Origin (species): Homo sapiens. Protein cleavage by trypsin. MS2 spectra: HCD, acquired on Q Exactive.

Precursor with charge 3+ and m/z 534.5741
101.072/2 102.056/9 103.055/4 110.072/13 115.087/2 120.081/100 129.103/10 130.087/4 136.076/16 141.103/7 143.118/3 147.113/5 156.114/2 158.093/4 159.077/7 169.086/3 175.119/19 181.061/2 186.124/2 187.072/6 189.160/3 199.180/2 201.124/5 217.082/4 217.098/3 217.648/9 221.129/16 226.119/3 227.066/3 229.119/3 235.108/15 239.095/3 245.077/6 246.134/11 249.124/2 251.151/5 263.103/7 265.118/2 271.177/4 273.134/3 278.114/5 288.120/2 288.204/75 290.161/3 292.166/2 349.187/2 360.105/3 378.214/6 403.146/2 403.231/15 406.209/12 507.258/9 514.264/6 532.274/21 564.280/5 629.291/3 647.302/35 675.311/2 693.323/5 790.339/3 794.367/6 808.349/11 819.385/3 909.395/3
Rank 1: K[+114.0429]YTGEDFDEDLR (confident)
Modifications: a diglycine remnant of ubiquitin on K1
Precursor mass error: -0.0 ppm
Bonds covered: 10 of 11
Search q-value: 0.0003
Taxon: Homo sapiens
Neutral mass: 1600.700 Da
Order taken from the database: K1-Y2
Peak assignments: immonium F = 120.081, y2 = 288.204, y5 = 647.302, y4 = 532.274, y1 = 175.119, immonium Y = 136.076, internal DF-CO = 235.108, y3 = 403.231, b2 = 406.209, b6 = 808.349, immonium E = 102.056, b3 = 507.258, internal TG = 159.077, internal DF = 263.103, internal ED = 245.077, internal GE = 187.072, y4-H2O = 514.264, a2 = 378.214, y6 = 794.367, b4 = 564.280, b5 = 693.323, internal DL-CO = 201.124, internal ED-CO = 217.082, y1-NH3 = 158.093, y2-NH3 = 271.177, y5-H2O = 629.291, internal ED-H2O = 227.066, y7 = 909.395, b6-H2O = 790.339, internal DED = 360.105, internal DL = 229.119, internal TGE = 288.120, internal TGED = 403.146, internal YT = 265.118, b5-H2O = 675.311